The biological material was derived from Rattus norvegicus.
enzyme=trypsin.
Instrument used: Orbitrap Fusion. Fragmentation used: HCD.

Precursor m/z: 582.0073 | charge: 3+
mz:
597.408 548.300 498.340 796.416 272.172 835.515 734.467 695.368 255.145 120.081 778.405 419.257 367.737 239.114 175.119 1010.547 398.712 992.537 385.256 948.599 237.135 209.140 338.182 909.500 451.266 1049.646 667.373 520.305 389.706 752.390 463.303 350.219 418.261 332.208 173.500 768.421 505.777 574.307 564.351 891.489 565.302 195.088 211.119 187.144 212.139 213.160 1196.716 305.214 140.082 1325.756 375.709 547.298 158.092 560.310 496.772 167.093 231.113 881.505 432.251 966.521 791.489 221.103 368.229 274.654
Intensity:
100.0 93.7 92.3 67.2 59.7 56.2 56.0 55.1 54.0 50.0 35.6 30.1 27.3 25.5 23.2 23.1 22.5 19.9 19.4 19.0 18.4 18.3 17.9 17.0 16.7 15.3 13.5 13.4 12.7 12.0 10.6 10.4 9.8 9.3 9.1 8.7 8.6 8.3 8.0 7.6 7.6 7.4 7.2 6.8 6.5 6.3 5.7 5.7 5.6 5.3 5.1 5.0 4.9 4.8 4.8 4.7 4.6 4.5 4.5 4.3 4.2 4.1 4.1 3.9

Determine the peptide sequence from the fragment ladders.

Precursor record: m/z 582.0073 | charge 3+ | neutral mass 1743.000 Da.

y series | from C-terminus | start H2O + H+ (19.018):
y1 175.119: +156.101 = R
y2 272.172: +97.053 = P
y3 385.256: +113.084 = L/I
y4 498.340: +113.084 = L/I
y5 597.408: +99.068 = V
y6 734.467: +137.059 = H
y7 835.515: +101.048 = T
y8 948.599: +113.084 = L/I
y9 1049.646: +101.047 = T
y10 1196.716: +147.070 = F
y11 1325.756: +129.040 = E
Gap between the last y ion and the whole peptide (MH+): 418.25 = N with the terminal +304.21

We read the b series from the N-terminus, starting from a proton (1.007):
b1 419.257: +418.250 = N with the terminal +304.21
b2 548.300: +129.043 = E
b3 695.368: +147.068 = F
b4 796.416: +101.048 = T
b5 909.500: +113.084 = L/I
b6 1010.547: +101.047 = T

The peptide comes out as [TMTpro]-NEFTITHVLIPR, calculated mass 1743.000 Da. The ladders do not distinguish L from I.

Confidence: confident, 99%
Marked peaks: 120.081 [immonium F] | 158.092 [y1-NH3] | 175.119 [y1] | 209.140 [int(HV-CO)] | 211.119 [int(TH-CO)] | 213.160 [int(VL)] | 221.103 [int(TH-H2O)] | 237.135 [int(HV)] | 239.114 [int(TH)] | 255.145 [y2-NH3] | 272.172 [y2] | 305.214 [whole tag] | 338.182 [int(THV)] | 350.219 [int(HVL)] | 367.737 [y6 2+] | 368.229 [y3-NH3] | 385.256 [y3] | 418.261 [y7 2+] | 419.257 [b1] | 451.266 [int(ITHV)] | 463.303 [int(HVLI)] | 498.340 [y4] | 520.305 [a2] | 548.300 [b2] | 565.302 [b7-H2O 2+] | 574.307 [b7 2+] | 597.408 [y5] | 667.373 [a3] | 695.368 [b3] | 734.467 [y6] | 768.421 [a4] | 778.405 [b4-H2O] | 796.416 [b4] | 835.515 [y7] | 881.505 [a5] | 891.489 [b5-H2O] | 909.500 [b5] | 948.599 [y8] | 992.537 [b6-H2O] | 1010.547 [b6] | 1049.646 [y9] | 1196.716 [y10] | 1325.756 [y11]